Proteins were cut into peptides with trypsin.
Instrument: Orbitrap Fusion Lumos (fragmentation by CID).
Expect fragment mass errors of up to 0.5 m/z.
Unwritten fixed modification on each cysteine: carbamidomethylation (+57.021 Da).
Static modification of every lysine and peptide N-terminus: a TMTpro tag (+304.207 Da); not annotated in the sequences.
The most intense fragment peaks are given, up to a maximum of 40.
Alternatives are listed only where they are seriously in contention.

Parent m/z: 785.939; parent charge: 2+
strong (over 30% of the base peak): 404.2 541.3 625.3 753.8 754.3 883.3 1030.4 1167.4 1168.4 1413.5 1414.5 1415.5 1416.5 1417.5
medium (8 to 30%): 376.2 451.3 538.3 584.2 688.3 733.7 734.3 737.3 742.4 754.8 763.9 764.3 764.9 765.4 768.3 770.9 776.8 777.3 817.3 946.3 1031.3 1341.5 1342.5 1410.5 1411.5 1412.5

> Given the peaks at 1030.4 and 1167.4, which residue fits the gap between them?
A gap of 137.0 fits histidine (H), residue mass 137.1.

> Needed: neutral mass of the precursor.
It is 1569.863 Da, since (m/z − 1.00728) × 2 gives that value.

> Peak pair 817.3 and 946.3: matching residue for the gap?
The match is glutamate (E): gap 129.0, residue mass 129.0.

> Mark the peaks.
y7 = 1167.4, b1 = 404.2, y7 13C = 1168.4, y6 = 1030.4, y4 = 754.3, y3 = 625.3, b2 = 541.3, y5 = 883.3, prec-H2O^2 = 776.8, b5 = 946.3, b3 = 688.3, b4 = 817.3, y1 = 451.3, a1 = 376.2, y6 13C = 1031.3, y2 = 538.3, y7^2 = 584.2, y4-NH3 = 737.3

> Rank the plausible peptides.
  VHFEESSK, probability 0.99

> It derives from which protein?
X-ray repair cross-complementing protein 6 (XRCC6, P12956), residues 231 to 238.